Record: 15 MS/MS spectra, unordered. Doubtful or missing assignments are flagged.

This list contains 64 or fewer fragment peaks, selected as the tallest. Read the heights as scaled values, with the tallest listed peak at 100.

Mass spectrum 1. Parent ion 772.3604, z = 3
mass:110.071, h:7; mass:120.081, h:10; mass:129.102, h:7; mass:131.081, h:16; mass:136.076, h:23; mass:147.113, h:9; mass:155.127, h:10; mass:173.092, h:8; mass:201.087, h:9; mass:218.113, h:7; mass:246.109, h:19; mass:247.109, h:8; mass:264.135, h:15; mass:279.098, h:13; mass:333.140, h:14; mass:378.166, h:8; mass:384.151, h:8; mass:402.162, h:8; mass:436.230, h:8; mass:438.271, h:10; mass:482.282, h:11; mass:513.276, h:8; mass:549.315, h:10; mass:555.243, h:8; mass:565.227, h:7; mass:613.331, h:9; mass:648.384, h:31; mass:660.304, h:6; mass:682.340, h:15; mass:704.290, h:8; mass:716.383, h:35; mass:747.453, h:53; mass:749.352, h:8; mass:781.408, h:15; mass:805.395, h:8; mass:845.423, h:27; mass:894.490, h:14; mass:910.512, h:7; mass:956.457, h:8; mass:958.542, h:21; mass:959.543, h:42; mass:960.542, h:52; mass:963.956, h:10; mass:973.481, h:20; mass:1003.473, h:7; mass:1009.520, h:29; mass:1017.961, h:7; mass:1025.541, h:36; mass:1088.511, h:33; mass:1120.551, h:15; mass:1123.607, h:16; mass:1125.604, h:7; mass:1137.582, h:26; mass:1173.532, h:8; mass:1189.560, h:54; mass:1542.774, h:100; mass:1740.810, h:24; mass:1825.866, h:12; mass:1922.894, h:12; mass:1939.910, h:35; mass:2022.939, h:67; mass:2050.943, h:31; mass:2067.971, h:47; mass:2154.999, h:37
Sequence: QYPWGTVQVENEAHC[Carbamidomethyl]DFVK[Label:13C(6)15N(2)], 30%; else another sequence or form, 70%
Peak assignments: 155.13 y1, 1740.81 y15, 963.96 y16++, 555.24 y9-H2O++, 1003.47 y17-H2O++, 264.14 a2, 110.07 immonium H, 120.08 immonium F, 136.08 immonium Y

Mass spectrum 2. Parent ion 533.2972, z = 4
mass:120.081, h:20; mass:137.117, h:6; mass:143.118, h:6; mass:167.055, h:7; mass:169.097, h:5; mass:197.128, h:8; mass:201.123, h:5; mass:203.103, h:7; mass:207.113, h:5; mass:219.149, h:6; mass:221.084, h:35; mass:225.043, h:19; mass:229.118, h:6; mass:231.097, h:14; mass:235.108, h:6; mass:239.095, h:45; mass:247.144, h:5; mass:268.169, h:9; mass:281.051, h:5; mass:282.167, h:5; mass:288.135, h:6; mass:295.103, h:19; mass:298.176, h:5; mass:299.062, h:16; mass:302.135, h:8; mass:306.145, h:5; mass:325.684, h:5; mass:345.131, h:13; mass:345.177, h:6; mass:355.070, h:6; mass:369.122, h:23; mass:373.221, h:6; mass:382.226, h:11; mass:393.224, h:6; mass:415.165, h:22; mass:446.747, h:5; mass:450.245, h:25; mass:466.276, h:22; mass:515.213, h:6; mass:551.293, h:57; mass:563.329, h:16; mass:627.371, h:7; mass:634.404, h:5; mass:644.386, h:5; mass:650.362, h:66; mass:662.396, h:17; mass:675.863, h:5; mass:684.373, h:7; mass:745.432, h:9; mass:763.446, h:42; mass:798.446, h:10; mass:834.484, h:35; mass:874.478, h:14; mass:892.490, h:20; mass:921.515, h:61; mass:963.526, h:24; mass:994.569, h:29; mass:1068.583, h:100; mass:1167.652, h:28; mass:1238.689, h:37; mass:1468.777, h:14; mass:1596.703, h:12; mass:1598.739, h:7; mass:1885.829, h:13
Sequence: TK[Label:13C(6)15N(2)]DLPVTEAVFSALVTGHAR[Label:13C(6)15N(4)], 99%
Calculated monoisotopic mass: 2129.1600 Da
Error: -0.1 ppm
Protein's organism: Homo sapiens
Peak assignments: 393.22 y3, 450.25 y4, 551.29 y5, 650.36 y6, 325.68 y6++, 834.48 y8, 921.52 y9, 1068.58 y10, 1167.65 y11, 1238.69 y12, 1468.78 y14, 466.28 b4, 563.33 b5, 282.17 b5++, 662.40 b6, 763.45 b7, 382.23 b7++, 892.49 b8, 446.75 b8++, 963.53 b9, 684.37 b13++, 644.39 b6-H2O, 745.43 b7-H2O, 373.22 b7-H2O++, 874.48 b8-H2O, 675.86 b13-NH3++, 634.40 a6, 197.13 internal PV, 201.12 internal VT, 203.10 internal TE-CO, 207.11 internal FS-CO, 219.15 internal VF-CO, 229.12 internal DL, 231.10 internal TE, 235.11 internal FS, 247.14 internal VF, 288.14 internal FSA-H2O, 298.18 internal PVT, 302.14 internal TEA, 306.15 internal FSA, 120.08 immonium F

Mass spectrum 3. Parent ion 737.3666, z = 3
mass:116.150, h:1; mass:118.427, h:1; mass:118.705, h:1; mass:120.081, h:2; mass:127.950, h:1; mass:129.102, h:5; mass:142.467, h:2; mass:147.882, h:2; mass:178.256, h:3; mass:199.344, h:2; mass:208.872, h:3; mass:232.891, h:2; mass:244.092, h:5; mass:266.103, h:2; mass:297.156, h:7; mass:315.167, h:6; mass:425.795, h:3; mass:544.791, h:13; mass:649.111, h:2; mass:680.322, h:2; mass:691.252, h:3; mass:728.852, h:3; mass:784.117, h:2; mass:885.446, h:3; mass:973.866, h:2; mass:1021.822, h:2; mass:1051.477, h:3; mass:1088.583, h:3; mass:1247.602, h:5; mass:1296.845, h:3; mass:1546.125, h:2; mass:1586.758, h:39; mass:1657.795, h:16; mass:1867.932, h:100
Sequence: EGGVPLAPNQPVHGTQADQER[Label:13C(6)15N(4)], 80%; else another sequence or form, 20%
Peak assignments: 1051.48 y9, 1247.60 y11, 1586.76 y14, 1657.80 y15, 1867.93 y17, 244.09 b3

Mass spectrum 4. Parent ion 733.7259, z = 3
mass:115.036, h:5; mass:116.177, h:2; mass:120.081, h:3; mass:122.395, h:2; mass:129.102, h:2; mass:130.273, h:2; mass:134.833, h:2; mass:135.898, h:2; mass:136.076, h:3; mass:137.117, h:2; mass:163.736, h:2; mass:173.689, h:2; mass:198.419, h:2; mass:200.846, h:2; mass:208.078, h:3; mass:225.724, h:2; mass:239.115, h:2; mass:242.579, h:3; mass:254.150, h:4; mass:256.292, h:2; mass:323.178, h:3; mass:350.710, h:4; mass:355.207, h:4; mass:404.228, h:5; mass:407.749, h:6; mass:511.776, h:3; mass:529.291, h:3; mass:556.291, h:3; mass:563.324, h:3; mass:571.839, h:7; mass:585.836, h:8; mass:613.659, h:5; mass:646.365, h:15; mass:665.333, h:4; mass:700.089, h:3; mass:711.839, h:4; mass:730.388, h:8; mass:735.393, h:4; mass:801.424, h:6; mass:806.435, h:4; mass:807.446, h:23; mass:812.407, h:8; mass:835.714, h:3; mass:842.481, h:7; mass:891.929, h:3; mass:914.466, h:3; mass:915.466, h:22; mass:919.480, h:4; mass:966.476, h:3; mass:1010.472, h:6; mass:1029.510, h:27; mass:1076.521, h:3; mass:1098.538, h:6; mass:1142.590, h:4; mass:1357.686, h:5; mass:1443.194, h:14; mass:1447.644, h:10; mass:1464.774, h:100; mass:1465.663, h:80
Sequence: LR[Label:13C(6)15N(4)]K[Label:13C(6)15N(2)]DDPVTNLNNAFEVAEK[Label:13C(6)15N(2)], 90%
Calculated monoisotopic mass: 2198.1542 Da
Error: +0.8 ppm
Protein's organism: Homo sapiens
Peak assignments: 355.21 y3, 730.39 y6, 801.42 y7, 915.47 y8, 1029.51 y9, 1142.59 y10, 1357.69 y12, 646.37 b5, 842.48 b7, 529.29 b9++, 585.84 b10++, 735.39 b13++, 137.12 y1-H2O, 914.47 b16-NH3++, 120.08 immonium F

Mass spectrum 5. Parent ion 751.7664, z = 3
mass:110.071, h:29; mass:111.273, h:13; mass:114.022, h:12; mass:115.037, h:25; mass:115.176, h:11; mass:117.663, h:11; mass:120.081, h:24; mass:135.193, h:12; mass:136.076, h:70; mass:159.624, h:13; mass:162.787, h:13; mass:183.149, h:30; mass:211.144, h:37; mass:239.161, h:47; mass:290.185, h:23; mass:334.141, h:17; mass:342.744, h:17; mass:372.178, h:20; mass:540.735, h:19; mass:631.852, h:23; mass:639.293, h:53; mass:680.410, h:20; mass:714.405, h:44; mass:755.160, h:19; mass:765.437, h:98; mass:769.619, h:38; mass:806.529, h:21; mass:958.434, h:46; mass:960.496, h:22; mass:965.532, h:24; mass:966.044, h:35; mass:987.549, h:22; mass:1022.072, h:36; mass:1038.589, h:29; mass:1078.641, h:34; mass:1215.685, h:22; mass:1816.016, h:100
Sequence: IPLNPYLNLHSLLPASNLAGK[Label:13C(6)15N(2)], 90%
Calculated monoisotopic mass: 2252.2772 Da
Error: +0.1 ppm
Protein's organism: Homo sapiens
Peak assignments: 765.44 y8, 1078.64 y11, 1215.69 y12, 1816.02 y17, 965.53 y18++, 1022.07 y19++, 211.14 b2, 1038.59 b9, 631.85 b11++, 183.15 a2, 110.07 immonium H, 136.08 immonium Y

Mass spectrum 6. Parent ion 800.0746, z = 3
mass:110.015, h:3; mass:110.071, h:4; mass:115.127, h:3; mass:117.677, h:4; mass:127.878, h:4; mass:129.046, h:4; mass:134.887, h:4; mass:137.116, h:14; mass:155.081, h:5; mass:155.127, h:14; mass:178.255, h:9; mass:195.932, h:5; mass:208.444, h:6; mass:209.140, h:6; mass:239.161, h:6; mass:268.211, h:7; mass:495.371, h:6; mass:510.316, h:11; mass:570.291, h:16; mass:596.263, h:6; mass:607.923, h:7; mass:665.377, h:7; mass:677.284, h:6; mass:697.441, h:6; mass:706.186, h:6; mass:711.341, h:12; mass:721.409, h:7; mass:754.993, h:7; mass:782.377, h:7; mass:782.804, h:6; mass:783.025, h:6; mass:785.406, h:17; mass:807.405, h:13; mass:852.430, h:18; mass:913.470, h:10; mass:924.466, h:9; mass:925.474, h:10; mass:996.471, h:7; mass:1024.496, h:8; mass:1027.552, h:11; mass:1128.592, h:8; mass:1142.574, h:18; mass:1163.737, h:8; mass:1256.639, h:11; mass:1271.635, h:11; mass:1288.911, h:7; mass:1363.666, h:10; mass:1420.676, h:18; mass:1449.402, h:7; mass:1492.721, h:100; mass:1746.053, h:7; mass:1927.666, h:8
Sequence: GPVK[Label:13C(6)15N(2)]PTGGPGGGGTQTQQQM[Oxidation]NQLK[Label:13C(6)15N(2)], 90%
Calculated monoisotopic mass: 2397.2042 Da
Error: -0.9 ppm
Protein's organism: Homo sapiens
Peak assignments: 155.13 y1, 268.21 y2, 510.32 y4, 785.41 y6, 913.47 y7, 1142.57 y9, 155.08 b2, 1027.55 b13, 1128.59 b14, 1256.64 b15, 807.41 b18++, 137.12 y1-H2O, 721.41 y6-CH4SO, 1024.50 y8-NH3, 996.47 y20-NH3++

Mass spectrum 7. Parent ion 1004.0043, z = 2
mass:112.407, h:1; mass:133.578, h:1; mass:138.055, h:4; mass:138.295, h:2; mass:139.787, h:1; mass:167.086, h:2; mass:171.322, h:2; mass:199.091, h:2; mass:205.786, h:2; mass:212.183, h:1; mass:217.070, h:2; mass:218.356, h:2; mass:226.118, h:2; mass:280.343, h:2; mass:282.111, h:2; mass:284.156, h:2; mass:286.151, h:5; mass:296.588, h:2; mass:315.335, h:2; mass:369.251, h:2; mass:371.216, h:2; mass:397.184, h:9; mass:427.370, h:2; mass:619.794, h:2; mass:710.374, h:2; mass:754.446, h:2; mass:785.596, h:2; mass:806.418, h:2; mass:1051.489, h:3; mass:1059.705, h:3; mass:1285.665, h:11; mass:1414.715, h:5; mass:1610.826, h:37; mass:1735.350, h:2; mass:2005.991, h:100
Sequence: GPNQPVESDESLGGLSAALR[Label:13C(6)15N(4)], 90%
Calculated monoisotopic mass: 2005.9944 Da
Error: -0.2 ppm
Protein's organism: Homo sapiens
Peak assignments: 369.25 y3, 754.45 y8, 1285.67 y13, 1414.72 y14, 1610.83 y16, 397.18 b4

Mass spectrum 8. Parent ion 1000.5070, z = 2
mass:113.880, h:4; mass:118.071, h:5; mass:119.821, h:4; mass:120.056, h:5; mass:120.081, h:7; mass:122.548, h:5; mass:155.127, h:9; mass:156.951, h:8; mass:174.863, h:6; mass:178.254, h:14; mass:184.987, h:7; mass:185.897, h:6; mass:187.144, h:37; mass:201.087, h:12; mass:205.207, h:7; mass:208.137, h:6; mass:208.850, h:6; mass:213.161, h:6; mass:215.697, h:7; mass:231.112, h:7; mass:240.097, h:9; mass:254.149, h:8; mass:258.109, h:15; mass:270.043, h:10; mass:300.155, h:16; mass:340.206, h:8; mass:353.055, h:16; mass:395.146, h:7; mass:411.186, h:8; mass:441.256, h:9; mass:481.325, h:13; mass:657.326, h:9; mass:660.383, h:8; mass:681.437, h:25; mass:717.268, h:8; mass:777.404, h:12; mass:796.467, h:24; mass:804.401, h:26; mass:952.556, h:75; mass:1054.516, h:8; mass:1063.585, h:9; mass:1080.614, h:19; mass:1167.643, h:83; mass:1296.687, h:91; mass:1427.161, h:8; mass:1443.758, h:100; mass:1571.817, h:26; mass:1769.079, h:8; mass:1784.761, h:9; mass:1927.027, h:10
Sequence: EAVEQFESQGVDLSNIVK[Label:13C(6)15N(2)], 99%
Calculated monoisotopic mass: 1998.9989 Da
Error: +0.2 ppm
Protein's organism: Homo sapiens
Peak assignments: 155.13 y1, 481.33 y4, 681.44 y6, 796.47 y7, 952.56 y9, 1080.61 y10, 1167.64 y11, 1296.69 y12, 1443.76 y13, 1571.82 y14, 201.09 b2, 300.16 b3, 1063.59 y10-NH3, 777.40 y14-H2O++, 411.19 b4-H2O, 213.16 internal IV, 240.10 internal EQ-H2O, 258.11 internal EQ, 120.08 immonium F

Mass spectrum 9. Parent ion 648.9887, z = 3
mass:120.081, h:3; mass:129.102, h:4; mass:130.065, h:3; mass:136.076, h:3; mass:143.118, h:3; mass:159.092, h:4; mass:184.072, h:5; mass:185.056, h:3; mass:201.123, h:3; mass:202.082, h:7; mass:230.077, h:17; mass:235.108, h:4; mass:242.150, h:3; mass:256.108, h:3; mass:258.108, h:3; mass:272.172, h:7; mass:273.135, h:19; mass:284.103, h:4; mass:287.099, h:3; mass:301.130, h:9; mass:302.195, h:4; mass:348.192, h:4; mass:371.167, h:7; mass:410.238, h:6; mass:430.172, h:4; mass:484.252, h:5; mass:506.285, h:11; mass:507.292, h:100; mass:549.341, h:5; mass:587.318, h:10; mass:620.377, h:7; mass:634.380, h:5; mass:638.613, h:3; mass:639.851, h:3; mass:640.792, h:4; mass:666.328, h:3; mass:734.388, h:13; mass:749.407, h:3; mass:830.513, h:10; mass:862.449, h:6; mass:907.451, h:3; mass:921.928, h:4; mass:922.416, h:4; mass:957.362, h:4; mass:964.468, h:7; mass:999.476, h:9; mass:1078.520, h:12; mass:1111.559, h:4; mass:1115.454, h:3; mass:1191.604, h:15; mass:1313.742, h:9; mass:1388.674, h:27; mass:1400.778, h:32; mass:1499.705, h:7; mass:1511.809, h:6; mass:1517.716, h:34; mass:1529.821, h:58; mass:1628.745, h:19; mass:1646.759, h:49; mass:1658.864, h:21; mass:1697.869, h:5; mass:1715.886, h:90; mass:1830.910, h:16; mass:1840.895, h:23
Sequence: NDGEESTDR[Label:13C(6)15N(4)]TPLLPGAPR[Label:13C(6)15N(4)], 99%
Calculated monoisotopic mass: 1943.9452 Da
Error: -0.5 ppm
Protein's organism: Homo sapiens
Peak assignments: 410.24 y4, 507.29 y5, 620.38 y6, 830.51 y8, 549.34 y10++, 1313.74 y12, 1400.78 y13, 1529.82 y14, 1658.86 y15, 1715.89 y16, 1830.91 y17, 230.08 b2, 287.10 b3, 1115.45 b10, 1511.81 y14-H2O, 1697.87 y16-H2O, 907.45 y17-NH3++, 1517.72 b14-H2O, 1646.76 b16-NH3, 202.08 a2

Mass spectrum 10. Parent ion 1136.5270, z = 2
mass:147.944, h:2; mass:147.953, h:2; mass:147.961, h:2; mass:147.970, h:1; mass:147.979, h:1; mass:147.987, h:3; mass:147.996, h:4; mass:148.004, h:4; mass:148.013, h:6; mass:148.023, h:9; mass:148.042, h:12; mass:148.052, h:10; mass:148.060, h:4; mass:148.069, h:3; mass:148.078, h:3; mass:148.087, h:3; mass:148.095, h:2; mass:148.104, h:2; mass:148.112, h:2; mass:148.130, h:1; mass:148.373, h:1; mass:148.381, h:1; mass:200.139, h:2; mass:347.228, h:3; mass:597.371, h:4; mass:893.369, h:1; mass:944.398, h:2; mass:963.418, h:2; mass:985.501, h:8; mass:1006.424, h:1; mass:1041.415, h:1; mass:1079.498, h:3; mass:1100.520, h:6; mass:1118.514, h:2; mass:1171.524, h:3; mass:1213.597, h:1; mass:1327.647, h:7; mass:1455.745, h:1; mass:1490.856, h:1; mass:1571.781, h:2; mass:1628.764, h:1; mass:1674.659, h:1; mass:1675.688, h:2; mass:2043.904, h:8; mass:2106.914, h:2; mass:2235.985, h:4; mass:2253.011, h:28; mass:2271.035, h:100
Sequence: NIGGDEDDKNIGSDEDHLSLK isolated at M+1, 90%
Calculated monoisotopic mass: 2270.0299 Da
Protein's organism: Homo sapiens
Peak assignments: 347.23 y3, 597.37 y5, 1100.52 y10, 1213.60 y11, 1327.65 y12, 1455.75 y13, 2043.90 y19, 944.40 b9, 1171.52 b11, 1674.66 b16, 1006.42 b19++, 1041.42 b10-NH3, 2106.91 b20-H2O, 200.14 a2, 2271.04 prec

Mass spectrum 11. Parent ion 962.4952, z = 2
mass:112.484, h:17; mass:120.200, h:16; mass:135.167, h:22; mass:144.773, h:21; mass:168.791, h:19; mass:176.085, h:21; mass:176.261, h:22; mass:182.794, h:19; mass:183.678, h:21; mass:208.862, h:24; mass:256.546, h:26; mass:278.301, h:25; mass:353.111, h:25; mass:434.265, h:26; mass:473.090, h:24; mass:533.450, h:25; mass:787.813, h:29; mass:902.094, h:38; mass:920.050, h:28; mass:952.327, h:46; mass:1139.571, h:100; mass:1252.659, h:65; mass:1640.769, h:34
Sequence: AIVDC[Carbamidomethyl]IISIVEENPESK[Label:13C(6)15N(2)], 60%; else another sequence or form, 40%
Peak assignments: 1139.57 y10, 1252.66 y11, 1640.77 y14

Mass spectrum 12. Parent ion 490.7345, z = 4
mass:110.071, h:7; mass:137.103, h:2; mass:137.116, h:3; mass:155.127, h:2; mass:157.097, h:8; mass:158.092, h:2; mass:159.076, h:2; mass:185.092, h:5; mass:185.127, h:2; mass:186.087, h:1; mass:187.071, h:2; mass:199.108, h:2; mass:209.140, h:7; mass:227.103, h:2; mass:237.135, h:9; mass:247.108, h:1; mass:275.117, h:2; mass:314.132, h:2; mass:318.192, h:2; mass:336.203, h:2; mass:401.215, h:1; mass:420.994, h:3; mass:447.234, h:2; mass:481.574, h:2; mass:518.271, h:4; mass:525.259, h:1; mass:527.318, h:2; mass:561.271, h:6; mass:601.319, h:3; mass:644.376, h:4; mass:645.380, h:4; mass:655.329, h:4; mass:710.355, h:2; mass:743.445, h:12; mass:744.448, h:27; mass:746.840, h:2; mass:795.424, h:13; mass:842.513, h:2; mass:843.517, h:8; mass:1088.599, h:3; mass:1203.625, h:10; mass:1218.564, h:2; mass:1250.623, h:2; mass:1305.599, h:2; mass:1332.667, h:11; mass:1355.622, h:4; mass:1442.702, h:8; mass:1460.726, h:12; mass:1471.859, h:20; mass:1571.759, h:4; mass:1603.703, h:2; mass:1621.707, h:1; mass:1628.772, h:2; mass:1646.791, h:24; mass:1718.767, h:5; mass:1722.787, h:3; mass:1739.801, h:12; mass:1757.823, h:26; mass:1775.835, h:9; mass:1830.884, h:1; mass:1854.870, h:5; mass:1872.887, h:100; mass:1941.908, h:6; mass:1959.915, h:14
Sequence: SPEGEQEDR[Label:13C(6)15N(4)]PGLHAYEK[Label:13C(6)15N(2)], 99%
Calculated monoisotopic mass: 1958.9089 Da
Error: -0.0 ppm
Protein's organism: Homo sapiens
Peak assignments: 155.13 y1, 447.23 y3, 518.27 y4, 655.33 y5, 1088.60 y9, 1203.63 y10, 1332.67 y11, 1460.73 y12, 1646.79 y14, 1775.84 y15, 1872.89 y16, 185.09 b2, 314.13 b3, 1305.60 b12, 137.12 y1-H2O, 1571.76 y13-H2O, 1628.77 y14-H2O, 1757.82 y15-H2O, 1854.87 y16-H2O, 157.10 a2, 1959.92 prec, 159.08 internal EG-CO, 187.07 internal EG, 199.11 internal PE-CO, 227.10 internal PE, 110.07 immonium H

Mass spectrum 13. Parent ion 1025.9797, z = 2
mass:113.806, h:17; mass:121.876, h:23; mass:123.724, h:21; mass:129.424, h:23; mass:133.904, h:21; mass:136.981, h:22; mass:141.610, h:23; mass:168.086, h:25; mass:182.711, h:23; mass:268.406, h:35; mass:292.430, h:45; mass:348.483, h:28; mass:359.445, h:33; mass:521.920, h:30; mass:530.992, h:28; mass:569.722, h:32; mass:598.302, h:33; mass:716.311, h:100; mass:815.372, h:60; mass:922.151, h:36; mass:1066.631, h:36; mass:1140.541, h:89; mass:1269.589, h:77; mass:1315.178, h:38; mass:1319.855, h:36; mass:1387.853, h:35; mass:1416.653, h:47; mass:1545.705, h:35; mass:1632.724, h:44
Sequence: LFSASEFEDPLVGEDTER[Label:13C(6)15N(4)], 90%
Calculated monoisotopic mass: 2049.9406 Da
Error: +2.0 ppm
Protein's organism: Homo sapiens
Peak assignments: 716.31 y6, 815.37 y7, 1140.54 y10, 1269.59 y11, 1416.65 y12, 1545.71 y13, 1632.72 y14

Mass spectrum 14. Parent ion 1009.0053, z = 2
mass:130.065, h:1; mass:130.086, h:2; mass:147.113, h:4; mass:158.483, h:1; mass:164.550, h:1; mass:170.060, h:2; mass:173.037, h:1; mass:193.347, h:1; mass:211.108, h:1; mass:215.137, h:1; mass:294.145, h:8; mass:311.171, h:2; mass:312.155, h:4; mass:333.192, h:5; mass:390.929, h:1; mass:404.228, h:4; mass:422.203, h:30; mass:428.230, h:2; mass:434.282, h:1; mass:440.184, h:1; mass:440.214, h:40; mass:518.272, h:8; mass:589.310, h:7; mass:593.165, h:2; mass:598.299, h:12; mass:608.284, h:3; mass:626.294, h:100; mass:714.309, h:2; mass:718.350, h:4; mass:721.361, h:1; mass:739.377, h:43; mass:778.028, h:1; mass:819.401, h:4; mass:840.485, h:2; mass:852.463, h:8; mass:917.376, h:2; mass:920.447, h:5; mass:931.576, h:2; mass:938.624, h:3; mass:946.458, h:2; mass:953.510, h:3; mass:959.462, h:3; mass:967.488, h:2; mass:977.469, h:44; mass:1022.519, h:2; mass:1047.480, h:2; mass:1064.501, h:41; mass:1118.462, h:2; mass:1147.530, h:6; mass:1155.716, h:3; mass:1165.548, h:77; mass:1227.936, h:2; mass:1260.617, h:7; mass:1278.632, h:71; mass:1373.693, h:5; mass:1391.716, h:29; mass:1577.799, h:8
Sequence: IN[Ammonia-loss]TQWLLTSGTTEANAWK, 70%; else another sequence or form, 30%
Peak assignments: 147.11 y1, 333.19 y2, 404.23 y3, 518.27 y4, 589.31 y5, 718.35 y6, 819.40 y7, 920.45 y8, 977.47 y9, 1064.50 y10, 1165.55 y11, 1278.63 y12, 1391.72 y13, 1577.80 y14, 211.11 b2, 312.16 b3, 440.21 b4, 626.29 b5, 739.38 b6, 852.46 b7, 953.51 b8, 130.09 y1-NH3, 959.46 y9-H2O, 1047.48 y10-NH3, 1147.53 y11-H2O, 1260.62 y12-H2O, 294.15 b3-H2O, 422.20 b4-H2O, 608.28 b5-H2O, 721.36 b6-H2O, 598.30 a5, 215.14 internal LT, 428.23 internal QWL

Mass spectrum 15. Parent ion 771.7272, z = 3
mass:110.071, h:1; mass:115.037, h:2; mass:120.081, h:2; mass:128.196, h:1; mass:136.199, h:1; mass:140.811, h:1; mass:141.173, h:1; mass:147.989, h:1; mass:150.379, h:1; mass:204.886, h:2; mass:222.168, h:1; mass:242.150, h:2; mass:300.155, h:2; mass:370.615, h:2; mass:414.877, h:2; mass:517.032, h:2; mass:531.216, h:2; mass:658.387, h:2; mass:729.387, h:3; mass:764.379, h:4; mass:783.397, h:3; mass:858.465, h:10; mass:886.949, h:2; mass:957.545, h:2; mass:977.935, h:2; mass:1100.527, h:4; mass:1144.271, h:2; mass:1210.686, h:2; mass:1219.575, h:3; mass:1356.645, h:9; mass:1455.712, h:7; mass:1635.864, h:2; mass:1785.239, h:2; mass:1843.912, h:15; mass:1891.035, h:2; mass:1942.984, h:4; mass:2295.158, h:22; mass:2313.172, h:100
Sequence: EGLAVAEEALVDHVAELTATPR with a sodium ion in place of a proton (+21.982 Da) (unlocalised), 40%; else another sequence or form, 60%
Peak assignments: 658.39 y6, 858.47 y8, 957.55 y9, 886.95 y16++, 1843.91 y17, 1942.98 y18, 300.16 b3, 1219.58 b12, 1356.65 b13, 1455.71 b14, 2313.17 prec, 242.15 internal GLA, 110.07 immonium H

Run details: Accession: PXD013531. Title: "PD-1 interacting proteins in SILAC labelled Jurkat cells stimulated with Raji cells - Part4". In terms of species, the sample is from Homo sapiens. Enzymatic digestion was performed using trypsin. Measurements were performed with Orbitrap Fusion Lumos as the instrument. Where isotope peaks gave a fragment's charge, it was converted to its singly charged m/z.